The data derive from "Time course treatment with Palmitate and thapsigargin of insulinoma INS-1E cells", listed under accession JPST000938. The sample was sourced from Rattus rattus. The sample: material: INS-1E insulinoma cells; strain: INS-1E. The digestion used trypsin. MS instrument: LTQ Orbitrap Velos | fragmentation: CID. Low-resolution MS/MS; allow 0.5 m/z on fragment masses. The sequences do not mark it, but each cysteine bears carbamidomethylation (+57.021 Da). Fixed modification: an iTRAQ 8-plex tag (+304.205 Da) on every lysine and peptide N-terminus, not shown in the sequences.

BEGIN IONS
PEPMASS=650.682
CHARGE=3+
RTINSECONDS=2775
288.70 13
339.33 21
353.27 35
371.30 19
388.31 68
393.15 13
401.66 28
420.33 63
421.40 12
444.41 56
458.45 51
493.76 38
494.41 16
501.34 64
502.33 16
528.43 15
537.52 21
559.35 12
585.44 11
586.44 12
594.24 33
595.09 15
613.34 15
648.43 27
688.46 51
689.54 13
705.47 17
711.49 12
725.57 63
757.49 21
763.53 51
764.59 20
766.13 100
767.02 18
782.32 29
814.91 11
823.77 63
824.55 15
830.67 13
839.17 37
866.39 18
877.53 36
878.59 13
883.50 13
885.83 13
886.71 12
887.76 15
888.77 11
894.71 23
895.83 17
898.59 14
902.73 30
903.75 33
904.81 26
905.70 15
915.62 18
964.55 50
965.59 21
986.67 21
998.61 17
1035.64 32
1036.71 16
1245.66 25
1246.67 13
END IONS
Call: DREPLASNDFLGGVR
Certainty: 99%
Modifications: only the fixed ones
Calculated mass: 1949.0273 Da
Bonds covered: 11 of 14
Precursor neutral mass: 1949.024 Da
Order not shown by the fragments: P4-L5, V14-R15
Fragment ions: b2++ at 288.70, b3++ at 353.27, y4-NH3 at 371.30, y4 at 388.31, b1 at 420.33, b1 iso1 at 421.40, b5++ at 458.45, b6++ at 493.76, y5 at 501.34, y5 iso1 at 502.33, b7-H2O++ at 528.43, b7++ at 537.52, b2-NH3 at 559.35, b8-H2O++ at 585.44, b8++ at 594.24, y6 at 648.43, b3 at 705.47, b10++ at 725.57, y7 at 763.53, y7 iso1 at 764.59, y14++ at 766.13, b11++ at 782.32, b13++ at 839.17, y8 at 877.53, y8 iso1 at 878.59, b5-NH3 at 898.59, b5 at 915.62, y9 at 964.55, y9 iso1 at 965.59, b6 at 986.67, y10 at 1035.64, y10 iso1 at 1036.71, y12 at 1245.66, y12 iso1 at 1246.67